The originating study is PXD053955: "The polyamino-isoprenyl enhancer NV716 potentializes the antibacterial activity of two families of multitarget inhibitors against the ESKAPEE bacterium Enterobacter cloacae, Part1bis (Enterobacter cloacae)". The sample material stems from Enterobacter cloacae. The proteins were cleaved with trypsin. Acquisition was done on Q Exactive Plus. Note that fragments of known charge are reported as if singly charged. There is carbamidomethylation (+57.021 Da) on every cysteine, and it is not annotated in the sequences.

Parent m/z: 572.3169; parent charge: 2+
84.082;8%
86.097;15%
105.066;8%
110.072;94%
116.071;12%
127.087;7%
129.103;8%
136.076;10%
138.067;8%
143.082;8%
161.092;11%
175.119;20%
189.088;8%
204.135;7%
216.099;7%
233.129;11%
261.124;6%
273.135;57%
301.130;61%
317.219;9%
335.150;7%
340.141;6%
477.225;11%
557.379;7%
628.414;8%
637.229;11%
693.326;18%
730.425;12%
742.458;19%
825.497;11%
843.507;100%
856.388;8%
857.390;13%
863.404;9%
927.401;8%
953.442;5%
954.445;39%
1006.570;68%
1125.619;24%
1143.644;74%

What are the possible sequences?
1. HYTNAGLLVR	99%

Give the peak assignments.
Imm-L/I 86.10 | Imm-H 110.07 | Imm-Y 136.08 | y1 175.12 | int. TN 216.10 | a2 273.14 | b2 301.13 | y5 557.38 | y6 628.41 | y7 742.46 | y8-H2O 825.50 | y8 843.51 | y9 1006.57

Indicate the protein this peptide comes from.
Formate dehydrogenase-N subunit alpha (TUM16652_35640, A0ABD0BY90), residues 92 to 101; it is shared, with other genes numbering 1.